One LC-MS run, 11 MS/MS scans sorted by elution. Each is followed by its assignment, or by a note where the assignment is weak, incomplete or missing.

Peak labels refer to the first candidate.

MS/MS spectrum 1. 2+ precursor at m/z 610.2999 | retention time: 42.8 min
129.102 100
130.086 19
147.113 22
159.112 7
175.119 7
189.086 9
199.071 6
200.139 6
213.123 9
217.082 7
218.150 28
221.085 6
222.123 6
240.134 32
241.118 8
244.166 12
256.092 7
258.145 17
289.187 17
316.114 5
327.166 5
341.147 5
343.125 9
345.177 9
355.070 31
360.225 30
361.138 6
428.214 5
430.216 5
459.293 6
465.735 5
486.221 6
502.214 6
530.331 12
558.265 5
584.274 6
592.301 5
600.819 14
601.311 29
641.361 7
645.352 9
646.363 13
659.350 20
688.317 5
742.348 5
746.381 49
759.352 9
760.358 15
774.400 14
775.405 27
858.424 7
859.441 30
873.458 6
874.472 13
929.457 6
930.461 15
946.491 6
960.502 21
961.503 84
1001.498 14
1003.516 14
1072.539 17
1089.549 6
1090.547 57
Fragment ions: 175.12 y1 +R, 659.35 y6, 746.38 y7 +S, 946.49 y9 +SL, 1003.52 y10 +G, 217.08 b2 +DT, 361.14 b4 +GS, 929.46 y9-NH3, 199.07 b2-H2O, 256.09 b3-H2O, 343.13 b4-H2O, 189.09 a2
Proposed peptide: DTGSLSGGELQR (0.90)
Mods: none
Cleavages seen: 6 of 11
Probably co-isolated: KESVEDAVAAAK [z=2] - 147.11 y1, 218.15 y2, 258.15 b2, 289.19 y3, 345.18 b3, 360.23 y4, 459.29 y5, 530.33 y6, 688.32 b6, 759.35 b7, 774.40 y8, 858.42 b8, 960.50 y10, 1089.55 y11

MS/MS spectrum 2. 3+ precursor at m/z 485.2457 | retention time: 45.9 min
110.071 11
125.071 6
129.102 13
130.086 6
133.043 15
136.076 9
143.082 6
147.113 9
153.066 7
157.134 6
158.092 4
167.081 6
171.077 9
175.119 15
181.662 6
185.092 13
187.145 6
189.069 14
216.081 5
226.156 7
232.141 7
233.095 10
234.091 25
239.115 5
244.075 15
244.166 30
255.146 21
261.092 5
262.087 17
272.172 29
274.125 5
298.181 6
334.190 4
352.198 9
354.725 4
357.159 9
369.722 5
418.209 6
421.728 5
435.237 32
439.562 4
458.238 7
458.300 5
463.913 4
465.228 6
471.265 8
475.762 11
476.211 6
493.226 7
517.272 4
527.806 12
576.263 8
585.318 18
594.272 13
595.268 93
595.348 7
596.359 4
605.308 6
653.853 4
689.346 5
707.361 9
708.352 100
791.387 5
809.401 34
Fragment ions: 175.12 y1 +R, 232.14 y2 +G, 421.73 y7²⁺, 471.27 y8²⁺ +V, 527.81 y9²⁺ +I, 585.32 y10²⁺ +D, 653.85 y11²⁺ +H, 158.09 y1-NH3, 594.27 b5-H2O, 463.91 precursor-CH4SO³⁺, 110.07 immonium H
Proposed peptide: M[+15.9949]HDIVPRDELGR (0.90)
Mods: oxidation on M1
Cleavages seen: 7 of 11
Probably co-isolated: C[+57.0215]TLC[+57.0215]YPR [z=2] - 262.09 b2, 272.17 y2, 435.24 y3, 595.27 y4, 708.35 y5, 809.40 y6

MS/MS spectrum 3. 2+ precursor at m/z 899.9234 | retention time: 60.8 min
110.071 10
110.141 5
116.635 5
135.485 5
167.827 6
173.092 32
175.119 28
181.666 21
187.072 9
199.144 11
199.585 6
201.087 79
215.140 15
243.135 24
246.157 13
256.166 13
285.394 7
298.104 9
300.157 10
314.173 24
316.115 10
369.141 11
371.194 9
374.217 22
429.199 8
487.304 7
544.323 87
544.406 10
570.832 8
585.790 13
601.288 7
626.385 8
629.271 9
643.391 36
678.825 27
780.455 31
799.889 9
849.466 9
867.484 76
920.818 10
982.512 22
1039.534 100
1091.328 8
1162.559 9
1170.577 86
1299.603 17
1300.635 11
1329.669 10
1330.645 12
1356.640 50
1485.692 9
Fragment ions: 175.12 y1 +R, 246.16 y2 +A, 374.22 y3 +Q, 487.30 y4 +L, 544.32 y5 +G, 643.39 y6 +V, 780.46 y7 +H, 867.48 y8 +S, 982.51 y9 +D, 1039.53 y10 +G, 1170.58 y11 +M, 585.79 y11²⁺, 1299.60 y12 +E, 1356.64 y13 +G, 678.83 y13²⁺, 1485.69 y14 +E, 799.89 y15²⁺ +L, 201.09 b2 +AE, 314.17 b3 +L, 849.47 y8-H2O, 173.09 a2, 187.07 internal EG, 215.14 internal EL-CO, 243.14 internal EL, 298.10 internal EGE-H2O, 300.16 internal LEG, 316.12 internal EGE, 429.20 internal ELEG, 110.07 immonium H
Proposed peptide: AELEGEMGDSHVGLQAR (0.99)
Mods: none
Cleavages seen: 15 of 16

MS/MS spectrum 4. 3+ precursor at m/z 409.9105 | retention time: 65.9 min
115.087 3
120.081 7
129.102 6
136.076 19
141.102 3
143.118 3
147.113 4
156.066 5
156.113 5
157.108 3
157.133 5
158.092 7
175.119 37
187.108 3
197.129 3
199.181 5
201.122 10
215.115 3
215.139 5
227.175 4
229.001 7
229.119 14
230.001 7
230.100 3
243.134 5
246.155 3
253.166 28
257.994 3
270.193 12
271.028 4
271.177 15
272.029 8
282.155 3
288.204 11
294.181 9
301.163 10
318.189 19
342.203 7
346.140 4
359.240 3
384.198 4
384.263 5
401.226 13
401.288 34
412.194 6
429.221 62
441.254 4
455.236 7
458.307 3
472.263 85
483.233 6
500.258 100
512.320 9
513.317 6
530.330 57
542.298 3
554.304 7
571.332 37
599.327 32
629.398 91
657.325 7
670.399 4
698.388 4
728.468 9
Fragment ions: 175.12 y1 +R, 288.20 y2 +L, 401.29 y3 +L, 530.33 y4 +E, 629.40 y5 +V, 728.47 y6 +V, 301.16 b3 +RSG, 429.22 b4 +Q, 215.12 b4²⁺, 500.26 b5 +A, 599.33 b6 +V, 698.39 b7 +V, 157.11 y1-H2O, 158.09 y1-NH3, 270.19 y2-H2O, 271.18 y2-NH3, 384.26 y3-NH3, 512.32 y4-H2O, 412.19 b4-NH3, 483.23 b5-NH3, 401.23 a4, 472.26 a5, 571.33 a6, 670.40 a7, 199.18 internal LL-CO, 201.12 internal VE-CO, 215.14 internal EL-CO, 227.18 internal LL, 229.12 internal VE, 243.13 internal EL, 342.20 internal VEL
Proposed peptide: RSGQAVVELLR (0.99)
Mods: none
Cleavages seen: 8 of 10

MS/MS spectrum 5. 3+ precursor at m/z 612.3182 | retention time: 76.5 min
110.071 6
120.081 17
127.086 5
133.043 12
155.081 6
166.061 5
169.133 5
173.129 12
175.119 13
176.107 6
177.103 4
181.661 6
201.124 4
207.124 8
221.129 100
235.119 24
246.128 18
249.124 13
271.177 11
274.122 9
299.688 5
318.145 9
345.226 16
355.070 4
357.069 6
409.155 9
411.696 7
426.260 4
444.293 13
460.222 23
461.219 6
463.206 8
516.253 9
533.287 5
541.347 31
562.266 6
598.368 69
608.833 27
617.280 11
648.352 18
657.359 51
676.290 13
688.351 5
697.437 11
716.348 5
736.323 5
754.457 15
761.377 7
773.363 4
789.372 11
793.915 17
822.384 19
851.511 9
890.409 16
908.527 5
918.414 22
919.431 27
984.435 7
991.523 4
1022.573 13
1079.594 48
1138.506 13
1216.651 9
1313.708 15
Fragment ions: 175.12 y1 +R, 345.23 y3 +AV, 444.29 y4 +V, 541.35 y5 +P, 271.18 y5²⁺, 598.37 y6 +G, 299.69 y6²⁺, 697.44 y7 +V, 754.46 y8 +G, 851.51 y9 +P, 426.26 y9²⁺, 908.53 y10 +G, 1022.57 y12 +GG, 1079.59 y13 +G, 1216.65 y14 +H, 608.83 y14²⁺, 1313.71 y15 +P, 657.36 y15²⁺, 793.92 y17²⁺ +C[+57.0215]I, 249.12 b2 +TF, 409.16 b3 +C[+57.0215], 984.44 b10, 1138.51 b12 +PG, 221.13 a2, 127.09 internal GP-CO, 155.08 internal GP, 207.12 internal PH-CO, 235.12 internal PH, 246.13 internal C[+57.0215]I-CO, 274.12 internal C[+57.0215]I, 463.21 internal PHGGGG, 110.07 immonium H, 120.08 immonium F, 133.04 immonium C(cam)
Proposed peptide: TFC[+57.0215]IPHGGGGPGVGPVAVR (0.99)
Mods: carbamidomethylation on C3
Cleavages seen: 15 of 18

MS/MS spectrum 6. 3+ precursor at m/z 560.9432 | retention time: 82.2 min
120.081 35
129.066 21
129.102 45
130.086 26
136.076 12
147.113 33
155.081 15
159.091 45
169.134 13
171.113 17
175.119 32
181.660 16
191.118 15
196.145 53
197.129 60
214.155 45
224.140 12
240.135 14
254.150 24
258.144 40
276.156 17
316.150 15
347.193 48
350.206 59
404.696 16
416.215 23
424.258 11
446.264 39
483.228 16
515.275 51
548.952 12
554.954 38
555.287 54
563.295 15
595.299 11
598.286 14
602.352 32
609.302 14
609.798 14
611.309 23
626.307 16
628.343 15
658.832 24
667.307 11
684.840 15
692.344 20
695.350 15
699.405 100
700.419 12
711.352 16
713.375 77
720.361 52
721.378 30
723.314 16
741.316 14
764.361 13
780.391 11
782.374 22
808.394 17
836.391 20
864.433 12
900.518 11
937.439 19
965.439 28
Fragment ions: 175.12 y1 +R, 515.28 y4 +PWG, 258.14 y4²⁺, 713.38 y6 +PT, 598.29 b6, 782.37 b8 +PS, 626.31 y11-H2O²⁺, 764.36 b8-H2O, 159.09 immonium W
Proposed peptide: GEKPGEPSWPTPWGR (0.90)
Mods: none
Cleavages seen: 5 of 14

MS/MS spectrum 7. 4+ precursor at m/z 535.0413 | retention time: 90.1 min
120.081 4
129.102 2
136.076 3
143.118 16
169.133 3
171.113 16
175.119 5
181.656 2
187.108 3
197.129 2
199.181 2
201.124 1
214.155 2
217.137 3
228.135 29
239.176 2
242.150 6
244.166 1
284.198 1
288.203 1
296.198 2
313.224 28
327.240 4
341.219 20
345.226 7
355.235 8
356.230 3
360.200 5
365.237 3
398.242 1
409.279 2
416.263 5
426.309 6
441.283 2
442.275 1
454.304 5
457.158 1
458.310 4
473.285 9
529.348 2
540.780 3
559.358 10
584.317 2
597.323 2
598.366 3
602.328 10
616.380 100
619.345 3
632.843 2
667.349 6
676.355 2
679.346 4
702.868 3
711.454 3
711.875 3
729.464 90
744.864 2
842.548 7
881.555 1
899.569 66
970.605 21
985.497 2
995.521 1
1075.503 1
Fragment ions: 175.12 y1 +R, 360.20 y3 +NA, 473.29 y4 +L, 602.33 y5 +E, 171.11 b2 +VA, 540.78 b10²⁺, 597.32 b11²⁺ +L, 632.84 b12²⁺ +A, 676.36 b13²⁺ +S, 711.88 b14²⁺ +A, 584.32 y5-H2O, 667.35 b13-H2O²⁺, 702.87 b14-H2O²⁺, 143.12 a2, 120.08 immonium F
Proposed peptide: VAVEKPFGHDLASALELNAR (0.99)
Mods: none
Cleavages seen: 10 of 19
Probably co-isolated: VAGLIGTIGIR [z=2] - 228.14 b3, 288.20 y2, 341.22 b4, 345.23 y3, 454.30 b5, 458.31 y4, 559.36 y5, 616.38 y6, 729.46 y7, 842.55 y8, 899.57 y9, 970.61 y10

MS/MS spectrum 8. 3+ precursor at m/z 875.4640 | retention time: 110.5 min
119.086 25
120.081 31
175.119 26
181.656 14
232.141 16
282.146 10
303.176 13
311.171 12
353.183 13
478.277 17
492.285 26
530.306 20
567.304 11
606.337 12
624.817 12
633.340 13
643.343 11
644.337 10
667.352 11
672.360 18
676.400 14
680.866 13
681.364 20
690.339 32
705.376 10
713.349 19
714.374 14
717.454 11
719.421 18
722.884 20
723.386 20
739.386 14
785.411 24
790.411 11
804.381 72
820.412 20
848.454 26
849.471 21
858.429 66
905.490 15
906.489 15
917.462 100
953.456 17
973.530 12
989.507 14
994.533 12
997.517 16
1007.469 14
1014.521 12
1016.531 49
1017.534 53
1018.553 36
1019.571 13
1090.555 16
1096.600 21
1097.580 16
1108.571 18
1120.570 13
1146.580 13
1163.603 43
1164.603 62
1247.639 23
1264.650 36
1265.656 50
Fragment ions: 175.12 y1 +R, 303.18 y2 +Q, 530.31 y4 +NL, 690.34 y5 +C[+57.0215], 804.38 y6 +N, 917.46 y7 +I, 1016.53 y8 +V, 1163.60 y9 +F, 1264.65 y10 +T, 478.28 b5, 606.34 b7 +GA, 719.42 b8 +L, 848.45 b9 +E, 905.49 b10 +G, 567.30 b12²⁺ +LD, 1247.64 b13 +N, 680.87 b14²⁺ +L, 1146.58 y9-NH3, 672.36 b14-NH3²⁺, 722.88 b15-NH3²⁺, 120.08 immonium F, 681.36 b14²⁺ isotope, 723.39 b15-NH3²⁺ isotope, 906.49 b10 isotope, 1017.53 y8 isotope, 1164.60 y9 isotope, 1265.66 y10 isotope
Proposed peptide: GLAHVGALEGLDNLTFVINC[+57.0215]NLQR (0.99)
Mods: carbamidomethylation on C20
Cleavages seen: 16 of 23

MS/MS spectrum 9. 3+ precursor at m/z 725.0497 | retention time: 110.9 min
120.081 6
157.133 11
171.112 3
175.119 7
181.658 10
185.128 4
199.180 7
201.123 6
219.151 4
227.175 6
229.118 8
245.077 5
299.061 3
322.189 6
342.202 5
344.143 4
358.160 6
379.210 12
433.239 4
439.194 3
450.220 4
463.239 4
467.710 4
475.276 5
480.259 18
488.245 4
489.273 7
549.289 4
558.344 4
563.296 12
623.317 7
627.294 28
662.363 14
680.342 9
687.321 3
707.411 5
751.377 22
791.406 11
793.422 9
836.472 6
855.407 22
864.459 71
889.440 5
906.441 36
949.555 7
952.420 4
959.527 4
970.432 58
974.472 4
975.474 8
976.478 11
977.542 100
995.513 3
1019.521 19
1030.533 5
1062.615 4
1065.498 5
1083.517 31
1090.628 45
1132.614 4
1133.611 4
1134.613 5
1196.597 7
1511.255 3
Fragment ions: 175.12 y1 +R, 322.19 y2 +F, 379.21 y3 +G, 480.26 y4 +T, 627.29 y5 +M[+15.9949], 855.41 y7 +EV, 970.43 y8 +D, 1083.52 y9 +L, 1196.60 y10 +I, 185.13 b2 +AI, 623.32 b6, 680.34 b7 +G, 751.38 b8 +A, 864.46 b9 +L, 977.54 b10 +L, 489.27 b10²⁺, 1090.63 b11 +I, 463.24 y4-NH3, 563.30 y5-CH4SO, 662.36 y6-CH4SO, 791.41 y7-CH4SO, 952.42 y8-H2O, 1019.52 y9-CH4SO, 1065.50 y9-H2O, 959.53 b10-H2O, 157.13 a2, 949.56 a10, 199.18 internal LL-CO, 201.12 internal LD-CO, 227.18 internal LL, 229.12 internal LD, 245.08 internal DE, 342.20 internal ILD, 344.14 internal DEV, 358.16 internal LDE, 439.19 internal TAEH, 120.08 immonium F
Proposed peptide: AITAEHGALLILDEVM[+15.9949]TGFR (0.99)
Mods: oxidation on M16
Cleavages seen: 14 of 19

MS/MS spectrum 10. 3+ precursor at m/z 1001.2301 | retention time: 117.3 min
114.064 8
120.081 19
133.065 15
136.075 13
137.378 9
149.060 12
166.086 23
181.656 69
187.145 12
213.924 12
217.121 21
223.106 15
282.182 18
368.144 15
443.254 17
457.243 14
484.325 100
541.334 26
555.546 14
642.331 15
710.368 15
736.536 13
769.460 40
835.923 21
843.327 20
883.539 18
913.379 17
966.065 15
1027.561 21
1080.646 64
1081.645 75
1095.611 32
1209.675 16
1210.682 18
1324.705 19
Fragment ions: 484.33 y4, 769.46 y7 +GLD, 1080.65 y10 +PTI, 1209.68 y11 +E, 1324.71 y12 +D, 1027.56 b10, 282.18 b3-H2O, 1081.65 y10 isotope, 1210.68 y11 isotope
Proposed peptide: VSLAC[+57.0215]ALVGRPDLLVLDEPTIGLDPVLR (0.60)

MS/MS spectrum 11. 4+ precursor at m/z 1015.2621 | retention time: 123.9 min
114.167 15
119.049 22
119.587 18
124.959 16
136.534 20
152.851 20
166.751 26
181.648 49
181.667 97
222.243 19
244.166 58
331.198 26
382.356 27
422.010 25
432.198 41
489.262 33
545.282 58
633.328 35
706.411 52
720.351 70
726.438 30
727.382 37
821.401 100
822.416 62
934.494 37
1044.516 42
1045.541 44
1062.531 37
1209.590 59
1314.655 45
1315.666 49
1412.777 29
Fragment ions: 244.17 y2 +PK, 331.20 y3 +S, 489.26 y5 +TG, 633.33 y7 +GS, 720.35 y8 +S, 821.40 y9 +T, 934.49 y10 +L, 1062.53 y11 +Q, 1209.59 y12 +M[+15.9949], 1314.66 y26²⁺, 432.20 b4, 545.28 b5 +L, 1315.67 b13, 1044.52 y11-H2O, 727.38 b7-H2O
Proposed peptide: GM[+15.9949]QVLTVADLLASDPIGPIEVGEDDLALM[+15.9949]QLTSGSTGSPK (0.90)
Mods: oxidation on M2 and oxidation on M29
Cleavages seen: 13 of 39

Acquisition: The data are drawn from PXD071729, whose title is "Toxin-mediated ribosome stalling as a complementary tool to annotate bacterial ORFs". The sample was sourced from Mycobacterium tuberculosis H37Rv. The enzyme used for digestion was trypsin. Spectra were acquired on Orbitrap Eclipse.